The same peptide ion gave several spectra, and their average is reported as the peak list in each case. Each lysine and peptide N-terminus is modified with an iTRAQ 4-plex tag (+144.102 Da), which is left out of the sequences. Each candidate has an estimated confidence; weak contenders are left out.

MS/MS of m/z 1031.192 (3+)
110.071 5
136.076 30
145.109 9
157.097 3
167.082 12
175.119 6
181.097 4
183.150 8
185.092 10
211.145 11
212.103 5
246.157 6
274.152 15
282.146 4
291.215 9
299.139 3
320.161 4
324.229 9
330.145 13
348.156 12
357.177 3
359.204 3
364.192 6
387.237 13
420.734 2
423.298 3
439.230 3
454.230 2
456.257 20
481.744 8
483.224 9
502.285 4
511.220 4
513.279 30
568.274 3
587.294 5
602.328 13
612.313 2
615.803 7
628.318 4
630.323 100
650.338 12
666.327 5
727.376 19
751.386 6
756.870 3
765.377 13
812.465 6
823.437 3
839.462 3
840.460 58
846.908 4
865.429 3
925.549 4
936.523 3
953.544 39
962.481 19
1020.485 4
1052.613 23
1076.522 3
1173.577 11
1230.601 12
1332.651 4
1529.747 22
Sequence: EINEPIIVPSYYPTTGPNPNTHGPPSR
Confidence: 0.99
Not ruled out: nothing close
Modifications: only the fixed ones
Chemical formula: C136[13C]3H211N36[15N]O43
Theoretical neutral mass: 3090.5532 Da
Matched intensity: 93%
Bonds covered: 21 of 26
Fragment ions:
110.07: immonium H
136.08: immonium Y
145.11: tag ion
157.10: int(PS-28)
167.08: int(PS-18)
175.12: y1
183.15: int(PI-28)
185.09: int(PS)
211.15: int(PI)
212.10: int(PN)
246.16: a1
274.15: b1
282.15: int(PPS)
324.23: int(PII)
330.15: int(PSY-18)
348.16: int(PSY)
357.18: int(INE)
359.20: y3
387.24: b2
423.30: int(PIIV)
439.23: y4-17
454.23: int(INEP)
456.26: y4
481.74: y9^2+
511.22: int(PSYY)
513.28: y5
568.27: int(PTTGPN)
587.29: y11^2+
602.33: a4
612.31: b4-18
615.80: y12^2+
630.32: b4
650.34: y6
666.33: y13^2+
727.38: b5
751.39: y7
756.87: y15-17^2+
765.38: y15^2+
812.47: a6
823.44: b6-17
840.46: b6
846.91: y16^2+
865.43: y8
925.55: a7
936.52: b7-17
953.54: b7
962.48: y9
1020.49: y19^2+
1052.61: b8
1076.52: y10
1173.58: y11
1230.60: y12
1529.75: y15

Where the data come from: This one is from Plasmodium falciparum. The technique used to fragment the peptides was HCD.